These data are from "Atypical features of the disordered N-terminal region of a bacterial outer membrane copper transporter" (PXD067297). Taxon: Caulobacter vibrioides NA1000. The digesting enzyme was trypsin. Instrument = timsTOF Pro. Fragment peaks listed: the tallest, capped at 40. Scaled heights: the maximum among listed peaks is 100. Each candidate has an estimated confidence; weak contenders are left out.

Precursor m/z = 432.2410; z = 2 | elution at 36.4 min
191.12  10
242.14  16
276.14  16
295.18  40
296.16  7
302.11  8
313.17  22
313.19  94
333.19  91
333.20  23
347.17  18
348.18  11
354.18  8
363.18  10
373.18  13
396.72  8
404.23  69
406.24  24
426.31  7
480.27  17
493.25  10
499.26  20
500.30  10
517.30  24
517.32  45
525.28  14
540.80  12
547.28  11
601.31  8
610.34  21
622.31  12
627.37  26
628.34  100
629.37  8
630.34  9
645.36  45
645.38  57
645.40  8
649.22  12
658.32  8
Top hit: AFQIAWK 99%
Chemical formula: C43H62N10O9 | Precursor mass error: -3.1 ppm | Share of listed intensity explained: 53% | Backbone bonds with an ion: 5 of 6 | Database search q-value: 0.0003 | Protein: Beta-barrel assembly machine (BAM) protein BamB (bamB, A0A0H3C8T6) | Neutral mass: 862.467 Da | Stretches of unproven order: W6-K7
Labelled peaks: 191.12 is a2, 313.19 is internal QIA, 333.19 is y2, 347.17 is b3, 396.72 is y6 2+, 404.23 is y3, 499.26 is internal QIAW, 517.32 is y4, 628.34 is y5-NH3, 645.38 is y5